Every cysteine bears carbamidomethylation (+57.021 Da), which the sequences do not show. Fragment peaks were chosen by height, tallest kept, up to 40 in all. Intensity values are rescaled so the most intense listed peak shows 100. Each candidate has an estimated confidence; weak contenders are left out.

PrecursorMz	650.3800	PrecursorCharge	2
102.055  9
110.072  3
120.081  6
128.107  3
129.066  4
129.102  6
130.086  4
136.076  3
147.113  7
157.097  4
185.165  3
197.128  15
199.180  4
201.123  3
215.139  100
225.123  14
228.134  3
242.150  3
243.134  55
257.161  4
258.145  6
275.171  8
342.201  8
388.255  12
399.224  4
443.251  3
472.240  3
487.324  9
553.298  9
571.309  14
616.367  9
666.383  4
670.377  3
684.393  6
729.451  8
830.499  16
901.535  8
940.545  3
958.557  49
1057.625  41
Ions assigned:
147.11,y1 +K
275.17,y2 +Q
388.26,y3 +I
487.32,y4 +V
616.37,y5 +E
729.45,y6 +L
830.50,y7 +T
901.54,y8 +A
958.56,y9 +G
1057.63,y10 +V
243.13,b2 +(ac)-SI
342.20,b3 +V
399.22,b4 +G
571.31,b6 +AT
684.39,b7 +L
129.10,y1-H2O
130.09,y1-NH3
257.16,y2-H2O
258.15,y2-NH3
940.55,y9-H2O
225.12,b2-H2O
553.30,b6-H2O
666.38,b7-H2O
102.06,a1
215.14,a2
129.07,internal GA
157.10,internal VG
228.13,internal VGA
242.15,internal IQ
443.25,internal TLEV
Assignment: (ac)-SIVGATLEVIQK (0.85)
Mods: acetylation on the N-terminus | Theoretical neutral mass: 1298.7446 Da | Matched intensity: 91% | Bonds covered: 10 of 11 | Observed mass: 1298.745 Da

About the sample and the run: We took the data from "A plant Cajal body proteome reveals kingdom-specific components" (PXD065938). The sample derives from Nicotiana benthamiana. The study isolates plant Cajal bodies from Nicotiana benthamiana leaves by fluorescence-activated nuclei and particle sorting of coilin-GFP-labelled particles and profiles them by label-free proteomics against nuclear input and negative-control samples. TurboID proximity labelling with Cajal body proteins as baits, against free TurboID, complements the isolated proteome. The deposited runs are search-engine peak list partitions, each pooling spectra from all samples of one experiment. Sample conditions: material: leaf; extract: streptavidin-enriched biotinylated proteins; treatment: biotin labelling; method: Q Exactive HF, top7; pooled peak list. The proteins underwent trypsin digestion. The software merged each recognised isotope cluster into one peak at charge 1.